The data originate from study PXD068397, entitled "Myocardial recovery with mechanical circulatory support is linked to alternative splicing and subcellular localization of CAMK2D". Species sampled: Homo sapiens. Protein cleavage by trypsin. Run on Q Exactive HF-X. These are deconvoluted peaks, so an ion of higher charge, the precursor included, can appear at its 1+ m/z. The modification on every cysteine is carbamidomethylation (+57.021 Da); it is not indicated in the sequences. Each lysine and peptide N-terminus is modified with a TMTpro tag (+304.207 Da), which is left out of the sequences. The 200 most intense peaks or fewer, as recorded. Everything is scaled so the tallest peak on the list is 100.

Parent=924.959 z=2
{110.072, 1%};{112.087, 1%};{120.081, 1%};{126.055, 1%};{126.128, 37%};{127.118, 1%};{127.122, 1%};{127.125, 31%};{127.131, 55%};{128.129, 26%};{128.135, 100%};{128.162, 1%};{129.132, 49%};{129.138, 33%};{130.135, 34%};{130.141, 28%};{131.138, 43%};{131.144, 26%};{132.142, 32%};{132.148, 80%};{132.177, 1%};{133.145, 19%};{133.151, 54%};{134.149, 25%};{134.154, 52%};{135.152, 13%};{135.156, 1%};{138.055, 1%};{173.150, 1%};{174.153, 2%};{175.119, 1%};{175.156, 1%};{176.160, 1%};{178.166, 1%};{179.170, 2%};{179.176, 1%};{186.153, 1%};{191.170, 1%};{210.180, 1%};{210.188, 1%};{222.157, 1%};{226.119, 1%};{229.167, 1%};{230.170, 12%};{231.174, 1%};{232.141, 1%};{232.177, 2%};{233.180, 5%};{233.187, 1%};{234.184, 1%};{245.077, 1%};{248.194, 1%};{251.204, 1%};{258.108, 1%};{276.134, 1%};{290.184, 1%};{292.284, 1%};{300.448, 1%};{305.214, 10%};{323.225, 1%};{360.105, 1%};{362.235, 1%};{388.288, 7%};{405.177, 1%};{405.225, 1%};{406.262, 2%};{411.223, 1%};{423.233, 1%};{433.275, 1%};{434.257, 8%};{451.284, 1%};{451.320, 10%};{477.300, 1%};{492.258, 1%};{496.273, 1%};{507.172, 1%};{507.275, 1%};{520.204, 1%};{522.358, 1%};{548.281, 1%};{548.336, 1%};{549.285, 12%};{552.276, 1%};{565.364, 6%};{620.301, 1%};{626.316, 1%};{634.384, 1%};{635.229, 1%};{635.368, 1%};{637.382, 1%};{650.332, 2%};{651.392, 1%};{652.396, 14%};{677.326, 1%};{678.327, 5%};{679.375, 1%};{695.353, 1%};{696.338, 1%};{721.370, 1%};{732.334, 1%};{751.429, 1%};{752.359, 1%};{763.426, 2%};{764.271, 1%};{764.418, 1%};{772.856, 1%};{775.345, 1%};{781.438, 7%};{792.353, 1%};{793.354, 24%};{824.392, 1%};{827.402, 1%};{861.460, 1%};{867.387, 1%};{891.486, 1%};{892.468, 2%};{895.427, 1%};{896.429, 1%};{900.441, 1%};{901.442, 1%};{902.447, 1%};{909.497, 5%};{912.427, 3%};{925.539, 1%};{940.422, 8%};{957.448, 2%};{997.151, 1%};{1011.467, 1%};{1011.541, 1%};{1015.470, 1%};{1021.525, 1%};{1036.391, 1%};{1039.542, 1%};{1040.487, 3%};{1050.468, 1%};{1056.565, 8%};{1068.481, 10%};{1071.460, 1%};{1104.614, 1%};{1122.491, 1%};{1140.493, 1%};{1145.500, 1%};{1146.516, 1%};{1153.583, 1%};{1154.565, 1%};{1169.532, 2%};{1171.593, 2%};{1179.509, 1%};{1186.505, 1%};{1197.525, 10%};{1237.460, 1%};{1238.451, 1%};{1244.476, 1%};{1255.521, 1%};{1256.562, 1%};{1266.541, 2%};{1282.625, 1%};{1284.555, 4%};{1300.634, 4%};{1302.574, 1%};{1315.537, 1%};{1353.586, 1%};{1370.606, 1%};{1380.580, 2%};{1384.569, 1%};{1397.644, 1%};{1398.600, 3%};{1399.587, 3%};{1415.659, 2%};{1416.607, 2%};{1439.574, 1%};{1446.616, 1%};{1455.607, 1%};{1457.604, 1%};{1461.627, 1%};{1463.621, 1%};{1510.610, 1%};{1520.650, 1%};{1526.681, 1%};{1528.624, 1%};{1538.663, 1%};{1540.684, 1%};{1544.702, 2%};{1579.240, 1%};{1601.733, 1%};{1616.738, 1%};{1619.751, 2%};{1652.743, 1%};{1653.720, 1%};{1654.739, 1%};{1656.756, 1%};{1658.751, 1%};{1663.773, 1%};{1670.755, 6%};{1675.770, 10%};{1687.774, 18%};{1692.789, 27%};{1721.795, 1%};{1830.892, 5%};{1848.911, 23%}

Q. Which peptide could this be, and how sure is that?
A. EDEDFQESNK
Chance of being right: 99%

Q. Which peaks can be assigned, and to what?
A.
Imm-F: 120.081
reporter ion: 126.128
reporter ion: 127.122
reporter ion: 127.125
reporter ion: 127.131
reporter ion: 128.129
reporter ion: 128.135
reporter ion: 129.132
reporter ion: 129.138
reporter ion: 130.135
reporter ion: 130.141
reporter ion: 131.138
reporter ion: 131.144
reporter ion: 132.142
reporter ion: 132.148
reporter ion: 133.145
reporter ion: 133.151
reporter ion: 134.149
reporter ion: 134.154
reporter ion: 135.152
reporter ion: 135.156
int DE: 245.077
int QE: 258.108
int FQ: 276.134
cleaved tag: 305.214
int DED: 360.105
int FQE: 405.177
a1: 406.262
b1: 434.257
y1: 451.320
int DEDF: 507.172
int EDFQ: 520.204
y2-NH3: 548.336
b2: 549.285
y2: 565.364
y3-H2O: 634.384
y3-NH3: 635.368
a3: 650.332
y3: 652.396
b3: 678.327
y4-H2O: 763.426
y4-NH3: 764.418
b4-H2O: 775.345
y4: 781.438
b4: 793.354
y5-H2O: 891.486
y5-NH3: 892.468
y5: 909.497
a5: 912.427
b5: 940.422
y6-NH3: 1039.542
a6: 1040.487
b6-H2O: 1050.468
y6: 1056.565
b6: 1068.481
y7-H2O: 1153.583
y7-NH3: 1154.565
a7: 1169.532
y7: 1171.593
b7-H2O: 1179.509
b7: 1197.525
a8: 1256.562
b8-H2O: 1266.541
y8-H2O: 1282.625
b8: 1284.555
y8: 1300.634
a9: 1370.606
b9-H2O: 1380.580
y9-H2O: 1397.644
b9: 1398.600
y9: 1415.659
p: 1848.911

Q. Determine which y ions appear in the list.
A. y1, y2, y3, y4, y5, y6, y7, y8 and y9.